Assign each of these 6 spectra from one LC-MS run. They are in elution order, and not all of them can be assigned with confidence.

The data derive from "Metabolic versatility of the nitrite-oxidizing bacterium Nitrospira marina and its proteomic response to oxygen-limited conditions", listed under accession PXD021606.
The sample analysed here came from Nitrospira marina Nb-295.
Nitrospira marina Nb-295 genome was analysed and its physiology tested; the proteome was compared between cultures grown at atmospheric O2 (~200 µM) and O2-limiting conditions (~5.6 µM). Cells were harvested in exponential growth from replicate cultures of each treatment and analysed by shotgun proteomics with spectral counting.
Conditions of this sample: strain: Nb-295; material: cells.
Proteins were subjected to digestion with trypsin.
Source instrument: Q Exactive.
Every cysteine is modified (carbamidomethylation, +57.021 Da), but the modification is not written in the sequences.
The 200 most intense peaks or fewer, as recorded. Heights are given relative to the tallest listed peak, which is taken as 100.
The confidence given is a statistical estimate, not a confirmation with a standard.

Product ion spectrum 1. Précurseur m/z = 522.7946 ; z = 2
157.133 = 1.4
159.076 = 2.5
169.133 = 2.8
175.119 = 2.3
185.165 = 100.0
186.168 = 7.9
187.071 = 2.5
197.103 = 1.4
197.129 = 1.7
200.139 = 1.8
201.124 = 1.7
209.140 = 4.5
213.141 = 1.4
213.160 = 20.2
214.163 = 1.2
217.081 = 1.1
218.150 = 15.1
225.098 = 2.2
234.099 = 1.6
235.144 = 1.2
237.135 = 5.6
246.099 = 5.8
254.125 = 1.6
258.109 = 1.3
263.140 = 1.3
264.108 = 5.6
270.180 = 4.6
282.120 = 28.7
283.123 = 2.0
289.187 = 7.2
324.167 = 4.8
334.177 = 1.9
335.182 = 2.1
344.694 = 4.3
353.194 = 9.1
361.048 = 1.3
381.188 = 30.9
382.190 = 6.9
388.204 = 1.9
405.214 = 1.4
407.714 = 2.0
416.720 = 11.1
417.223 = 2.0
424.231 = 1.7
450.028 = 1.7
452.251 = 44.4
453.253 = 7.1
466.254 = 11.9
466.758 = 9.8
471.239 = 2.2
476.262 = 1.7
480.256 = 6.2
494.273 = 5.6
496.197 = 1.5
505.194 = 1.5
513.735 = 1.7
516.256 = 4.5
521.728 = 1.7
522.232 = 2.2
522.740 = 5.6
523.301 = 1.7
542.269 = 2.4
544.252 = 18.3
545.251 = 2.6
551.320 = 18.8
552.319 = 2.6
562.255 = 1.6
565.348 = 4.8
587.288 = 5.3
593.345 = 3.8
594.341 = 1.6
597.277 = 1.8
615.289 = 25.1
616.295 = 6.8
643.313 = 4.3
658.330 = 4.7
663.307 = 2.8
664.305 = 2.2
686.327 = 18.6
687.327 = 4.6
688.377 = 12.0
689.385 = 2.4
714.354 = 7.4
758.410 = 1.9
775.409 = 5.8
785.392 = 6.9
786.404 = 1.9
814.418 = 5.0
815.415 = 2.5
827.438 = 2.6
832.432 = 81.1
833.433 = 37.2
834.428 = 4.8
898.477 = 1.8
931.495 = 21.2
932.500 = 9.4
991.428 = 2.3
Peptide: IVGSHVYAAK [very strong]
Mods: none; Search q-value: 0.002
Assignments: [(185.165, "a2"), (186.168, "a2 isotope"), (197.103, "int. SH-CO"), (200.139, "y2-H2O"), (201.124, "y2-NH3"), (209.140, "int. HV-CO"), (213.160, "b2"), (214.163, "b2 isotope"), (218.150, "y2"), (225.098, "int. SH"), (235.144, "int. VY-CO"), (237.135, "int. HV"), (263.140, "int. VY"), (264.108, "int. GSH-H2O"), (270.180, "b3"), (282.120, "int. GSH"), (283.123, "int. GSH isotope"), (289.187, "y3"), (324.167, "int. SHV"), (334.177, "int. VYA"), (344.694, "y6(2+)"), (381.188, "int. VGSH"), (382.190, "int. VGSH isotope"), (388.204, "y7(2+)"), (405.214, "b8-H2O(2+)"), (407.714, "y8-H2O(2+)"), (416.720, "y8(2+)"), (417.223, "y8(2+) isotope"), (452.251, "y4"), (453.253, "y4 isotope"), (466.254, "y9(2+)"), (466.758, "y9(2+) isotope"), (476.262, "b5-H2O"), (494.273, "b5"), (551.320, "y5"), (552.319, "y5 isotope"), (565.348, "a6"), (593.345, "b6"), (688.377, "y6"), (689.385, "y6 isotope"), (775.409, "y7"), (814.418, "y8-H2O"), (815.415, "y8-H2O isotope"), (827.438, "b8"), (832.432, "y8"), (833.433, "y8 isotope"), (898.477, "b9"), (931.495, "y9"), (932.500, "y9 isotope")]

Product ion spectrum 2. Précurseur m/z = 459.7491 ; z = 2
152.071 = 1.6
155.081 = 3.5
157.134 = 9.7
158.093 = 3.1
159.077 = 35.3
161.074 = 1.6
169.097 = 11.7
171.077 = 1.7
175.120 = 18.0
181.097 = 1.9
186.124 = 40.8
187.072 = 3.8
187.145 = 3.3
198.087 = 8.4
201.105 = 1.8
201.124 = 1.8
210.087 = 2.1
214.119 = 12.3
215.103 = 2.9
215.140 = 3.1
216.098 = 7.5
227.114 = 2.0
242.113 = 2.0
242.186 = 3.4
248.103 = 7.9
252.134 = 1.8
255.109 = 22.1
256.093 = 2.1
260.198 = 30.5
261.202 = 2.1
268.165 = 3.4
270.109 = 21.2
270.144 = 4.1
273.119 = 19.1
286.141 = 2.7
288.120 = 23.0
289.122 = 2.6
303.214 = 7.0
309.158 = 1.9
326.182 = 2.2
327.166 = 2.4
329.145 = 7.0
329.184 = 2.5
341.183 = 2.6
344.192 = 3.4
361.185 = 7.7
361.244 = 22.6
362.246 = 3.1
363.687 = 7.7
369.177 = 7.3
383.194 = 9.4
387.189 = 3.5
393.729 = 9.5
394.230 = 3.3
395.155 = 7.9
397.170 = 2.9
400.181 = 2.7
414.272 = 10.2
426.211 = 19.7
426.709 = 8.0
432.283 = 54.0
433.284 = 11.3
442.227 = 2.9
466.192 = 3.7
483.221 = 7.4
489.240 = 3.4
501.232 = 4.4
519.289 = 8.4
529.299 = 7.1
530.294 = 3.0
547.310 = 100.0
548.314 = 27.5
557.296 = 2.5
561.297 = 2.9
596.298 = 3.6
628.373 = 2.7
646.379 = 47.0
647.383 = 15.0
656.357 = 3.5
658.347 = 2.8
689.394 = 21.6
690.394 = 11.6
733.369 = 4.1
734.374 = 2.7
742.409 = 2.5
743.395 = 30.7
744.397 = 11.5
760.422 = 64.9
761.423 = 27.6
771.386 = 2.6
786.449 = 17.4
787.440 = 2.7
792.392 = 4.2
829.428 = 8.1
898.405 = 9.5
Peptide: GTNVDATLK [strong]
Mods: none; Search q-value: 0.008; Source protein: UDP-N-acetylmuramoylalanine--D-glutamate ligase (murD, A0A0K2G7V7)
Assignments: [(159.077, "b2"), (186.124, "int. NV-CO"), (187.072, "int. DA"), (187.145, "int. TL-CO"), (198.087, "int. TN-H2O"), (214.119, "int. NV"), (215.103, "int. VD"), (215.140, "int. TL"), (216.098, "int. TN"), (242.186, "y2-H2O"), (255.109, "b3-H2O"), (256.093, "b3-NH3"), (260.198, "y2"), (261.202, "y2 isotope"), (270.109, "int. DAT-H2O"), (273.119, "b3"), (286.141, "int. VDA"), (288.120, "int. DAT"), (289.122, "int. DAT isotope"), (329.145, "int. NVD"), (361.244, "y3"), (362.246, "y3 isotope"), (387.189, "int. VDAT"), (400.181, "int. NVDA"), (414.272, "y4-H2O"), (432.283, "y4"), (433.284, "y4 isotope"), (529.299, "y5-H2O"), (547.310, "y5"), (548.314, "y5 isotope"), (628.373, "y6-H2O"), (646.379, "y6"), (647.383, "y6 isotope"), (742.409, "y7-H2O"), (743.395, "y7-NH3"), (744.397, "y7-NH3 isotope"), (760.422, "y7"), (761.423, "y7 isotope")]

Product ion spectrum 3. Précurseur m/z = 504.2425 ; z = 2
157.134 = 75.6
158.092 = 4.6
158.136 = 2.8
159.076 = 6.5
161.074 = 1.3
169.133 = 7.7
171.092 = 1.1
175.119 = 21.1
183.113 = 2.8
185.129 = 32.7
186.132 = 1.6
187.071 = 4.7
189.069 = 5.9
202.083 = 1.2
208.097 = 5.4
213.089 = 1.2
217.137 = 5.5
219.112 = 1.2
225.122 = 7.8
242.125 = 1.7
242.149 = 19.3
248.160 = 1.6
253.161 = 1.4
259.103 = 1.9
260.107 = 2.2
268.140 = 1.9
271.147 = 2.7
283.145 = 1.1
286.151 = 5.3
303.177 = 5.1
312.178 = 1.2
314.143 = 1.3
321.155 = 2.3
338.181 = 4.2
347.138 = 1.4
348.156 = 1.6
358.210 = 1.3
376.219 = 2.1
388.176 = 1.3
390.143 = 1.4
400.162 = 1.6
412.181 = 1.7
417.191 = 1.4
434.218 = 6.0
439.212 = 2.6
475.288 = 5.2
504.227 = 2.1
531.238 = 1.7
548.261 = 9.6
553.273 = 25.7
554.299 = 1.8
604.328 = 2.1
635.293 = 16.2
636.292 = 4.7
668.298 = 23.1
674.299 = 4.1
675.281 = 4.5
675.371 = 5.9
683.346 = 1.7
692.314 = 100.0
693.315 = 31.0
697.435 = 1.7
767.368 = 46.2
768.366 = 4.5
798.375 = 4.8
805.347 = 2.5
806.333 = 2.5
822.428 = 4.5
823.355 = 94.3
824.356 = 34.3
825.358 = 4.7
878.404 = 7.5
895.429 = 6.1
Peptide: ALMGSNMQR [very strong]
Mods: none; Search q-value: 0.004
Assignments: [(157.134, "a2"), (158.092, "y1-NH3"), (158.136, "a2 isotope"), (161.074, "int. MG-CO"), (175.119, "y1"), (185.129, "b2"), (186.132, "b2 isotope"), (189.069, "int. MG"), (202.083, "int. SN"), (259.103, "int. GSN"), (260.107, "int. MQ"), (286.151, "y2-NH3"), (303.177, "y2"), (390.143, "int. MGSN"), (412.181, "y7(2+)"), (417.191, "y3-NH3"), (434.218, "y3"), (531.238, "y4-NH3"), (548.261, "y4"), (635.293, "y5"), (636.292, "y5 isotope"), (674.299, "y6-H2O"), (675.281, "y6-NH3"), (692.314, "y6"), (693.315, "y6 isotope"), (805.347, "y7-H2O"), (806.333, "y7-NH3"), (823.355, "y7"), (824.356, "y7 isotope"), (825.358, "y7 2nd isotope")]

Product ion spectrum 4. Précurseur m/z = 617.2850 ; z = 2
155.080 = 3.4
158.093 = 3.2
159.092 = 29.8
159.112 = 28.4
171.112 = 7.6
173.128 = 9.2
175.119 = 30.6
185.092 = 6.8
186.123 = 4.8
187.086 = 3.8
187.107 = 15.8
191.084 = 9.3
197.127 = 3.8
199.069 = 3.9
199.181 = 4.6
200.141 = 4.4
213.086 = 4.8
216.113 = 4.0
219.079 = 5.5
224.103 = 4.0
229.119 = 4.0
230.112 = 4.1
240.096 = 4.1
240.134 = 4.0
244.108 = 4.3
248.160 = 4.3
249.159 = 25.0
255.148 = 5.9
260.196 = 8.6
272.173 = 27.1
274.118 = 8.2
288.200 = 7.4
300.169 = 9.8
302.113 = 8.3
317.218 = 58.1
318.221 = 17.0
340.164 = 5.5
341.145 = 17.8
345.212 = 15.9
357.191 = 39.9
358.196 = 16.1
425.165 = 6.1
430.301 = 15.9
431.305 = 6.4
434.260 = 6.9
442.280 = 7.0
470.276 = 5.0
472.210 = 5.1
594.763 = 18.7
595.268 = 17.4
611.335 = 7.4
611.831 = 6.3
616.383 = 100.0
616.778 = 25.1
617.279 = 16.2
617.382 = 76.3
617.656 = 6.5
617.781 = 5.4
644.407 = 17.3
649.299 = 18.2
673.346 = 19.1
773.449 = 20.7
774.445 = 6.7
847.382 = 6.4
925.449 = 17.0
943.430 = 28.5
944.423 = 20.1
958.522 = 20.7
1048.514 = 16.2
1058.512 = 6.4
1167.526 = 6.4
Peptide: no peptide assigned

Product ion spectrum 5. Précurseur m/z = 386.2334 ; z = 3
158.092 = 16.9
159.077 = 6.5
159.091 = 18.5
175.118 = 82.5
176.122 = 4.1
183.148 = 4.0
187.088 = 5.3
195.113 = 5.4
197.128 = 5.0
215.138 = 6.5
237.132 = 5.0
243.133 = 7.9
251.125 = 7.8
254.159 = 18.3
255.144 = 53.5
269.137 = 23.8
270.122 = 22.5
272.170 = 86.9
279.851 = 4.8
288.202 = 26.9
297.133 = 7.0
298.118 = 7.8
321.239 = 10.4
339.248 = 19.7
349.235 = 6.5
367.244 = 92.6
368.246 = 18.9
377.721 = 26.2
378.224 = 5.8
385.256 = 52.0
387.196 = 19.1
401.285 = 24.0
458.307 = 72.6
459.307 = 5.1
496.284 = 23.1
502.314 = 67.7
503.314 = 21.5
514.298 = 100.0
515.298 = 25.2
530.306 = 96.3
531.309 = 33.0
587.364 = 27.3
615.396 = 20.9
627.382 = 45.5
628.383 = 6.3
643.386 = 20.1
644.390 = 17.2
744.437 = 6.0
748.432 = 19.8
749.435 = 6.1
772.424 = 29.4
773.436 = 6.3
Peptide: RPIYLEIPR [very strong]
Mods: none; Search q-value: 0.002
Assignments: [(158.092, "y1-NH3"), (175.118, "y1"), (176.122, "y1 isotope"), (215.138, "int. LE-CO"), (237.132, "b2-NH3"), (243.133, "int. LE"), (254.159, "b2"), (255.144, "y2-NH3"), (272.170, "y2"), (339.248, "a3"), (349.235, "b3-H2O"), (367.244, "b3"), (368.246, "b3 isotope"), (377.721, "b6-H2O(2+)"), (378.224, "b6-H2O(2+) isotope"), (496.284, "y4-H2O"), (502.314, "a4"), (503.314, "a4 isotope"), (514.298, "y4"), (515.298, "y4 isotope"), (530.306, "b4"), (531.309, "b4 isotope"), (615.396, "a5"), (627.382, "y5"), (628.383, "y5 isotope"), (643.386, "b5"), (644.390, "b5 isotope"), (744.437, "a6"), (772.424, "b6")]

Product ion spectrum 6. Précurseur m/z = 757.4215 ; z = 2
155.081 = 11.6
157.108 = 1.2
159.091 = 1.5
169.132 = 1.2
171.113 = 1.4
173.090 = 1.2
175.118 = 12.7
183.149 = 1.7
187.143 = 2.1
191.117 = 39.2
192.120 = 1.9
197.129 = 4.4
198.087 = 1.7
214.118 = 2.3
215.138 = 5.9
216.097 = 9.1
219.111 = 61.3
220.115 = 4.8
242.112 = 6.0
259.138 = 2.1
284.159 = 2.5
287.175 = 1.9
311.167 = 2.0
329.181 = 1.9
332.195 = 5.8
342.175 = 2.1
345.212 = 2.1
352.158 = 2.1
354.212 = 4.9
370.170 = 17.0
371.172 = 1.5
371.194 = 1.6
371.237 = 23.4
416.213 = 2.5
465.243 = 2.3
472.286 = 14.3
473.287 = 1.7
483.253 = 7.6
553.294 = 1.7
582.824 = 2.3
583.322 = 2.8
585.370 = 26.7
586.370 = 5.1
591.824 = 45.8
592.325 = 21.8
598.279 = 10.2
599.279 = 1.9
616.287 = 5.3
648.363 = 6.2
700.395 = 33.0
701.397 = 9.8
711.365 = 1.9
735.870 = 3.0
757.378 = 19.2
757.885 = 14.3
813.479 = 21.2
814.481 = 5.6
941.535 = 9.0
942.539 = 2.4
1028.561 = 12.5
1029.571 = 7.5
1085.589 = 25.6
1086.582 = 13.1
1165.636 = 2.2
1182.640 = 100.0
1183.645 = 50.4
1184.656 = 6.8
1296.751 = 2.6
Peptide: unidentified